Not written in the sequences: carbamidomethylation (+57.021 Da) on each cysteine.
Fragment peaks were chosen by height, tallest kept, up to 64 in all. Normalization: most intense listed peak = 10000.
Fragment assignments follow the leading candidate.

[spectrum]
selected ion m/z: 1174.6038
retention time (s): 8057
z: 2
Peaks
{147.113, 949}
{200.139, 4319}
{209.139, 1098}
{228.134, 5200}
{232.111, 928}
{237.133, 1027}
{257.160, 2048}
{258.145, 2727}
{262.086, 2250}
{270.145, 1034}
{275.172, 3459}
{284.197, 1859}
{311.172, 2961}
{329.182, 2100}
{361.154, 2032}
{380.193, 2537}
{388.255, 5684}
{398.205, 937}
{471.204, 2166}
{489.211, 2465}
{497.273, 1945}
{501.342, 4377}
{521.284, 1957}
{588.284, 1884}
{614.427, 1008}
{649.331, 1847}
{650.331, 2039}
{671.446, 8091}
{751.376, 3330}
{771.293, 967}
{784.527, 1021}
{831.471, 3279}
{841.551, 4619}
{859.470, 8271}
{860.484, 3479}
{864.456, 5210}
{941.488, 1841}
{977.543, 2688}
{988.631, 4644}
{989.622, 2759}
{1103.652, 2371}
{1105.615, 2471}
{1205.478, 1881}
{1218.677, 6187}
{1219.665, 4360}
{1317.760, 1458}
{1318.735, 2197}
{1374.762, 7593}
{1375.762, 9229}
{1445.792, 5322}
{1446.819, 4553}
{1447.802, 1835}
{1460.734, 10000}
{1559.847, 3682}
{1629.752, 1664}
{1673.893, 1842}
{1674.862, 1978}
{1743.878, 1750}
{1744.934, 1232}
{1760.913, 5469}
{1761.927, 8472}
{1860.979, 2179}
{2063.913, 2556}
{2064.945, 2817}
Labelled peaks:
y1	147.11
y2	275.17
y3	388.26
y4	501.34
y5	614.43
y6	671.45
y7	784.53
y8	841.55
y9	988.63
y10	1103.65
y11	1218.68
y12	1317.76
y13	1374.76
y14	1445.79
y15	1559.85
y16	1673.89
y17	1760.91
b2	228.13
b3	329.18
b4	489.21
b5	588.28
y2-H2O	257.16
y2-NH3	258.15
y17-NH3	1743.88
b3-H2O	311.17
b4-H2O	471.20
a2	200.14
TC internal	262.09
LGL internal	284.20
TCV internal	361.15
y13 13C	1375.76
y17 13C	1761.93
Potential peptides: {"NLTCVSNNAGVDDFGLGLLLQK": "99%"}
Calculated mass: 2347.1842 Da
Bonds covered: 20 of 21
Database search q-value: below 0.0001
Neutral mass: 2347.193 Da
Residues whose order the peaks leave open: N1-L2

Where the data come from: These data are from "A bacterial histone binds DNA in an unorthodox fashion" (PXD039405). Sample details: organism: Bdellovibrio bacteriovorus; material: cells; extract: whole cell extract; method: Q Exactive, HCD, 120 min gradient. The protease here was trypsin. Dissociation method: HCD.